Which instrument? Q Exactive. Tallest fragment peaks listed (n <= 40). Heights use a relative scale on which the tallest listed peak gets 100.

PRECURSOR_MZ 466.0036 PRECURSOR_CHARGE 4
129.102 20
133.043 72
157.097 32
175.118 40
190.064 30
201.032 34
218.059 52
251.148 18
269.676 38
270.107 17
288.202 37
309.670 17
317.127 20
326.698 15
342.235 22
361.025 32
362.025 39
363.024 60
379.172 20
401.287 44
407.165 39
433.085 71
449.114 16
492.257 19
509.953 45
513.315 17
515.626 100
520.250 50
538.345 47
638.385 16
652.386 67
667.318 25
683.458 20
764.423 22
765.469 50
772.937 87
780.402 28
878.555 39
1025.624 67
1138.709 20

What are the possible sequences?
* VGC[Carbamidomethyl]PGDHLFLLNHILR, 99%

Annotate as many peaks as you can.
ion	m/z
y13+++	515.626
y13++	772.937
imm C(cam)	133.043
y8	1025.624
y5	652.386
internal GC[Carbamidomethyl]	218.059
internal PGDHL	520.250
y6	765.469
y4	538.345
y3	401.287
y1	175.118
internal PGDH	407.165
y7	878.555
y4++	269.676
y2	288.202
b2	157.097
internal GC[Carbamidomethyl]-CO	190.064
internal PGDHLF	667.318
y13-NH3++	764.423
a2	129.102
y9	1138.709
b3	317.127
internal HL	251.148
internal PGD	270.107
y8++	513.315
y10++	638.385
y5++	326.698

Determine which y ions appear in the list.
y1, y2, y3, y4, y5, y6, y7, y8, y9, y10 and y13.

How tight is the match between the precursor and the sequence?
m/z calculated: 466.0030. Resulting error: +1.3 ppm.